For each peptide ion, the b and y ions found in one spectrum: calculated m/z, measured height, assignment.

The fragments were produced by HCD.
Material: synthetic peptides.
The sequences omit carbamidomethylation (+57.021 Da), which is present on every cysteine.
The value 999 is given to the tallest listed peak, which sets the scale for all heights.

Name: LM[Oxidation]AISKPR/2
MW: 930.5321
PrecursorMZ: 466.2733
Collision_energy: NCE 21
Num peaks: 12
175.12 98 y1+
261.13 502 b2+
272.17 136 y2+
332.16 219 b3+
336.21 103 y6++
400.27 47 y3+
409.73 416 y7++
445.25 129 b4+
487.30 436 y4+
600.38 208 y5+
660.37 36 b6+
671.42 999 y6+

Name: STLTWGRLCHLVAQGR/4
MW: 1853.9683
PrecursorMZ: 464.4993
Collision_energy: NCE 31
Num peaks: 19
175.12 85 y1+
189.09 300 b2+
232.14 19 y2+
360.20 108 y3+
390.73 65 y7++
422.90 18 y11+++
431.24 650 y4+
484.93 180 y12+++
499.27 185 b13+++
518.61 516 y13+++
530.30 999 y5+
556.30 387 y14+++
589.30 21 b5+
605.34 22 y10++
633.85 380 y11++
643.39 292 y6+
726.89 731 y12++
777.41 543 y13++
780.45 46 y7+

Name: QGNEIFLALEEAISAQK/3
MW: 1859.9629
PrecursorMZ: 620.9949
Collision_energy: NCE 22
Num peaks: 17
147.11 243 y1+
275.17 116 y2+
346.21 259 y3+
433.24 999 y4+
494.77 256 y9++
542.26 170 b5+
546.32 425 y5+
617.36 544 y6+
689.33 379 b6+
746.40 768 y7+
802.41 419 b7+
873.45 812 b8+
875.45 995 y8+
986.53 224 b9+
988.53 279 y9+
1059.57 191 y10+
1315.65 155 b12+

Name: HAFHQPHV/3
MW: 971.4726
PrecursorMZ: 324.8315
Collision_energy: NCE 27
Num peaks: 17
118.09 369 y1+
209.10 783 b2+
247.12 313 b4++
255.15 999 y2+
309.16 185 y5++
311.15 615 b5++
352.20 540 y3+
356.17 774 b3+
359.67 105 b6++
382.70 56 y6++
418.21 44 y7++
428.20 33 b7++
480.26 24 y4+
493.23 454 b4+
617.32 36 y5+
621.29 314 b5+
718.34 54 b6+

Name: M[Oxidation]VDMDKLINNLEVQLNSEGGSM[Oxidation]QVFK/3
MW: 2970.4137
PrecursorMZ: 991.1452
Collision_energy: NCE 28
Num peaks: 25
147.11 298 y1+
247.11 217 b2+
294.18 565 y2+
362.14 150 b3+
393.25 139 y3+
521.31 121 y4+
595.78 552 b10++
652.32 322 b11++
668.34 124 y5+
716.84 950 b12++
766.38 336 b13++
812.40 285 y7+
830.41 231 b14++
849.38 213 b7+
869.42 933 y8+
886.95 322 b15++
962.47 434 b8+
998.46 377 y9+
1076.51 218 b9+
1085.49 714 y10+
1190.55 213 b10+
1199.54 999 y11+
1312.62 599 y12+
1440.68 294 y13+
1531.75 291 b13+

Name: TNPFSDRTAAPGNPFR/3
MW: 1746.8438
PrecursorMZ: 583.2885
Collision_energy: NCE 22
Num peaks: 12
216.10 245 b2+
344.18 96 y6++
379.70 12 y7++
495.74 10 b9++
531.25 53 b10++
590.30 23 y5+
644.82 56 y12++
687.36 109 y6+
718.36 43 y13++
758.39 28 y7+
766.88 999 y14++
1061.50 31 b10+

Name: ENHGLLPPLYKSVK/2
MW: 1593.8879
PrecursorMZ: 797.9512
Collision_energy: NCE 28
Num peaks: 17
147.11 53 y1+
333.21 84 y3+
381.15 171 b3+
438.17 129 b4+
461.31 34 y4+
551.26 257 b5+
624.37 27 y5+
664.34 514 b6+
676.41 289 y12++
724.90 27 b13++
733.43 37 y13++
834.51 67 y7+
931.56 999 y8+
1044.65 188 y9+
1134.59 32 b10+
1157.73 52 y10+
1214.75 193 y11+

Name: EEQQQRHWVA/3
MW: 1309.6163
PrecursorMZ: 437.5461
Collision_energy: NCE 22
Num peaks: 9
189.12 95 y2+
334.68 81 y5++
398.71 439 y6++
462.74 999 y7++
468.72 72 b7++
526.77 945 y8++
561.76 146 b8++
591.29 182 y9++
611.29 89 b9++

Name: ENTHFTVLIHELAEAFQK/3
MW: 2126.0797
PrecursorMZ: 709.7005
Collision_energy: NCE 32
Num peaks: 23
147.11 838 y1+
244.09 404 b2+
275.17 423 y2+
482.20 245 b4+
493.28 308 y4+
536.77 557 y9++
596.81 503 b10++
622.32 257 y5+
629.27 232 b5+
661.33 999 b11++
693.36 606 y6+
749.92 263 y13++
753.39 310 b13++
806.44 772 y7+
817.91 365 b14++
823.45 297 y14++
829.38 302 b7+
853.43 387 b15++
926.97 719 b16++
935.48 864 y8+
942.47 685 b8+
1055.55 403 b9+
1072.54 554 y9+

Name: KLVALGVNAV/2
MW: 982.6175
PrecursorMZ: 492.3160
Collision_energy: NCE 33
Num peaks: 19
118.09 574 y1+
189.12 470 y2+
242.19 89 b2+
263.19 11 b5++
291.70 31 b6++
303.17 116 y3+
341.25 265 b3+
402.23 7 y4+
412.29 303 b4+
433.78 107 b9++
459.26 18 y5+
525.38 546 b5+
572.34 23 y6+
582.40 999 b6+
643.38 9 y7+
681.47 886 b7+
742.45 13 y8+
795.51 876 b8+
866.55 310 b9+

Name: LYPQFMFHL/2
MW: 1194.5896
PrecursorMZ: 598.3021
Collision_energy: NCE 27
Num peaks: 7
132.10 73 y1+
277.15 85 b2+
460.23 999 y7++
541.76 86 y8++
694.34 143 y5+
822.40 78 y6+
919.45 561 y7+

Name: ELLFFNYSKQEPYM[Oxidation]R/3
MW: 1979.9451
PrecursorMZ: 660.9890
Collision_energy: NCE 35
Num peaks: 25
175.12 232 y1+
243.13 999 b2+
291.64 124 y4++
322.15 51 y2+
356.22 120 b3+
420.19 7 y6++
484.24 90 y7++
485.22 42 y3+
503.29 7 b4+
527.75 106 y8++
582.27 550 y4+
609.28 109 y9++
666.31 164 y10++
700.35 5 b11++
711.31 164 y5+
739.84 253 y11++
813.37 156 y12++
839.37 206 y6+
869.92 70 y13++
926.46 6 y14++
967.47 84 y7+
1054.50 147 y8+
1217.56 54 y9+
1331.60 30 y10+
1478.67 4 y11+

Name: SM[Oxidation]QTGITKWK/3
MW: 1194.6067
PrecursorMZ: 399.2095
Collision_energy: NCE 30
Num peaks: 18
147.11 444 y1+
235.07 220 b2+
281.67 274 y4++
333.19 870 y2+
338.21 28 y5++
363.13 35 b3+
366.72 158 y6++
417.25 150 y7++
461.29 281 y3+
464.18 70 b4+
481.28 90 y8++
521.20 117 b5+
525.26 87 b9++
554.79 75 y9++
562.33 999 y4+
675.42 39 y5+
732.44 277 y6+
833.49 146 y7+